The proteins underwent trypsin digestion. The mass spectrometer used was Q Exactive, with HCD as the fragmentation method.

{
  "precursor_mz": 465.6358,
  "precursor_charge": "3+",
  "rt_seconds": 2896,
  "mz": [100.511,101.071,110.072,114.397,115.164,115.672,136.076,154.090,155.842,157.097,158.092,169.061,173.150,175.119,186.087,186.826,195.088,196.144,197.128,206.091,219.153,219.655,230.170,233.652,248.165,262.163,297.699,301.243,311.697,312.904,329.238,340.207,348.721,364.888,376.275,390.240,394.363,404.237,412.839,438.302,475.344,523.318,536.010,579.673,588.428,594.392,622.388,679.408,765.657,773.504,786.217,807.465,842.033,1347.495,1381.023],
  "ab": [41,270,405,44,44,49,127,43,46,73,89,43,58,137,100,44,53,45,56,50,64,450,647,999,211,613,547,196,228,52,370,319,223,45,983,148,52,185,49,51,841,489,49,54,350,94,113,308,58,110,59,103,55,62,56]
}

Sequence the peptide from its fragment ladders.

A neutral mass of 1393.886 Da follows from the precursor at m/z 465.6358 with charge 3+.

The y ladder begins at 19.018 (water plus a proton) and is read from the C-terminus:
y1 376.275: +357.257 = K(+229.16)
y2 475.344: +99.069 = V
y3 588.428: +113.084 = L/I
y5 773.504: +185.076 = perhaps A + N, or G + Q (order unknown)
Remaining mass between the last y ion and MH+: 621.39 = a gap, left open

Take a proton (1.007) as the start and read the b series from the N-terminus:
b1 329.238: +328.231 = V with the terminal +229.16
b3 523.318: +194.080 = perhaps G + H (order unknown)
b4 622.388: +99.070 = V
b5 679.408: +57.020 = G
b6 807.465: +128.057 = Q
Delta (MH+ - H2O - last b): 569.42 = a gap, left open

Result: (+229.16)-V{194.080}VGQLVK(+229.16), incomplete where a mass is shown. Each L may be isoleucine.

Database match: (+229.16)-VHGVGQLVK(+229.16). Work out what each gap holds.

194.080 = HG (calculated 194.080)
The whole peptide comes to 1393.881 Da, against 1393.886 measured.

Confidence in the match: near certain
Annotated peaks:
101.071 → immonium Q
110.072 → immonium H
157.097 → GV internal
158.092 → GQ-CO internal
186.087 → GQ internal
195.088 → HG internal
230.170 → tag ion
233.652 → b2²⁺
262.163 → b3²⁺
301.243 → a1
311.697 → b4²⁺
329.238 → b1
340.207 → b5²⁺
376.275 → y1
404.237 → b6²⁺
438.302 → a2
475.344 → y2
523.318 → b3
588.428 → y3
594.392 → a4
622.388 → b4
679.408 → b5
773.504 → y5
807.465 → b6